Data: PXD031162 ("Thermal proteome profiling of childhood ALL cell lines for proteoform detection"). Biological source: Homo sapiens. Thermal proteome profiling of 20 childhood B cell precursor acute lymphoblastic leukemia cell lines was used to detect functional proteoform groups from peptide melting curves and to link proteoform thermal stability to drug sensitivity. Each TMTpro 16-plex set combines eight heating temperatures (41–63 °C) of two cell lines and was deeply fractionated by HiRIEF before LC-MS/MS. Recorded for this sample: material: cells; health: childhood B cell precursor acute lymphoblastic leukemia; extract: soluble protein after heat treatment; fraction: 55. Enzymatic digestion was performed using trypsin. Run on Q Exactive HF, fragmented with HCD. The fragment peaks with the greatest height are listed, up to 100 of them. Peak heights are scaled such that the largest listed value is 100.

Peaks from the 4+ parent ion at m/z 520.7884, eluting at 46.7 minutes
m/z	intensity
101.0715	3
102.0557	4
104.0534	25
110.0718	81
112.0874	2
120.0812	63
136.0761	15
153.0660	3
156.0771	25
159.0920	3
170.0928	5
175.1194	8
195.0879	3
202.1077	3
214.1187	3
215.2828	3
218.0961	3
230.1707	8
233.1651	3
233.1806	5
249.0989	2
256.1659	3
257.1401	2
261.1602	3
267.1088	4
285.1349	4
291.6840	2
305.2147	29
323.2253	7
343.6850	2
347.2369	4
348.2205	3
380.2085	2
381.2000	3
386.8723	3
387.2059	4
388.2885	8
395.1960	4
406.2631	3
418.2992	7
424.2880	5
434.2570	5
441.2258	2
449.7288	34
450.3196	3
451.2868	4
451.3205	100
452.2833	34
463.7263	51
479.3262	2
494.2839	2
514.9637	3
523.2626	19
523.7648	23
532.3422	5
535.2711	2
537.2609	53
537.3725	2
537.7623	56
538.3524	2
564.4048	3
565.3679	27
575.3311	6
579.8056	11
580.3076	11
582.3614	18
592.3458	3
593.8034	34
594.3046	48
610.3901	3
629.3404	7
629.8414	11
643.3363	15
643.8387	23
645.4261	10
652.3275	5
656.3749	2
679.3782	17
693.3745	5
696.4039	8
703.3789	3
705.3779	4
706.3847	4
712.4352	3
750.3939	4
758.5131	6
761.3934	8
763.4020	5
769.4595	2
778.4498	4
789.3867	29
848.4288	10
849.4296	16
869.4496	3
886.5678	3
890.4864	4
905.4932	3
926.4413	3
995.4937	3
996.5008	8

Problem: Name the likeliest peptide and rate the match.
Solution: (tmtpro)-EW(diox)HHFLVVNMK(tmtpro) (90%)

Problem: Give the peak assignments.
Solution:
imm E: 102.0557
imm M: 104.0534
imm H: 110.0718
imm F: 120.0812
imm W: 159.0920
internal VN: 214.1187
internal FL-CO: 233.1651
internal HF-CO: 257.1401
internal FL: 261.1602
internal HF: 285.1349
y_2++: 291.6840
tag ion: 305.2147
b_3++: 395.1960
a_1+: 406.2631
b_1+: 434.2570
y_1+: 451.3205
b_4++: 463.7263
b_5++: 537.2609
b_5++ M+1: 537.7623
y_2+: 582.3614
b_6++: 593.8034
b_6++ M+1: 594.3046
b_7++: 643.3363
b_7++ M+1: 643.8387
b_2+: 652.3275
y_3-NH3+: 679.3782
y_3+: 696.4039
a_3+: 761.3934
y_4-NH3+: 778.4498
b_3+: 789.3867
b_4+: 926.4413

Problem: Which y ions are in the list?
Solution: y1, y2 and y3.

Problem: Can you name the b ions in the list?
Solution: b1, b2, b3, b4, b5, b6 and b7.